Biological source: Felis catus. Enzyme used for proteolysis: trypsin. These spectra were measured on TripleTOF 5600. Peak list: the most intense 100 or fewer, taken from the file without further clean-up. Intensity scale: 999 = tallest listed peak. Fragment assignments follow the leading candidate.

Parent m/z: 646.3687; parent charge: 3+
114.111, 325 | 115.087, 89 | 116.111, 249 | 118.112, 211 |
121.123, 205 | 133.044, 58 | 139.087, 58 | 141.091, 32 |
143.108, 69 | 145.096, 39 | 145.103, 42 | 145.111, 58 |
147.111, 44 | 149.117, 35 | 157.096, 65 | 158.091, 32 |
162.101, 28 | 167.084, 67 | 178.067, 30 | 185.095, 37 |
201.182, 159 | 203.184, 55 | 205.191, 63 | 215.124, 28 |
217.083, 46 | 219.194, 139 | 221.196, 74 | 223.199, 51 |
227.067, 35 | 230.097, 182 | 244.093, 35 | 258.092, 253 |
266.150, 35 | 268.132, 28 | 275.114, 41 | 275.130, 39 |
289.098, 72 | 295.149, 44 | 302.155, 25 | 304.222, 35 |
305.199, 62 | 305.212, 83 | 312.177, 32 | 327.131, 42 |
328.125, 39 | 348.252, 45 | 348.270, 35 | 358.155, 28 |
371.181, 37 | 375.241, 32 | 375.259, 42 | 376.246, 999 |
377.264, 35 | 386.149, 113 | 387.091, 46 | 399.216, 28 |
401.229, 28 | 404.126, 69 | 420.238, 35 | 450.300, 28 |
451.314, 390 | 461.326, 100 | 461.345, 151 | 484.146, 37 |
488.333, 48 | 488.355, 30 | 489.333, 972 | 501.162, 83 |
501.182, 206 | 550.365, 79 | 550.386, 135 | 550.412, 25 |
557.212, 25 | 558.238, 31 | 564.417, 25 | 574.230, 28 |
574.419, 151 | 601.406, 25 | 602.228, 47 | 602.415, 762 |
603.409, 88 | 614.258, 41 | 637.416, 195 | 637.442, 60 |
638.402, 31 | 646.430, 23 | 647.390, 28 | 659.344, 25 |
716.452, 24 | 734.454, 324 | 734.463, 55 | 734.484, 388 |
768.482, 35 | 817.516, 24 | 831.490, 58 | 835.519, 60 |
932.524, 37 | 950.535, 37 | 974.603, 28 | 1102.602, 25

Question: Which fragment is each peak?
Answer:
- 451.314: y1+ +K[iTRAQ8plex]
- 550.386: y2+ +V
- 637.416: y3+ +S
- 734.463: y4+ +P
- 835.519: y5+ +T
- 950.535: y6+ +D
- 376.246: b1+ +[iTRAQ8plex]-A
- 489.333: b2+ +I
- 602.415: b3+ +L
- 1102.602: b7+
- 716.452: y4-H2O+
- 817.516: y5-H2O+
- 932.524: y6-H2O+
- 659.344: y9-H2O++
- 348.252: a1+
- 461.345: a2+
- 574.419: a3+
- 217.083: internal-DT
- 230.097: internal-PC[Carbamidomethyl]-CO
- 244.093: internal-QD
- 258.092: internal-PC[Carbamidomethyl]
- 386.149: internal-PC[Carbamidomethyl]Q
- 133.044: imm C(cam)
- 305.212: intact tag
- 114.111: reporter ion
- 116.111: reporter ion
- 118.112: reporter ion
- 121.123: reporter ion

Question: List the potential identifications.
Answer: [iTRAQ8plex]-AILPC[Carbamidomethyl]QDTPSVK[iTRAQ8plex]
Confidence: 99%

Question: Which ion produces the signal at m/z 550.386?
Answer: Identity of m/z 550.386: y2+ - the last 2 residues (VK), charge 1+.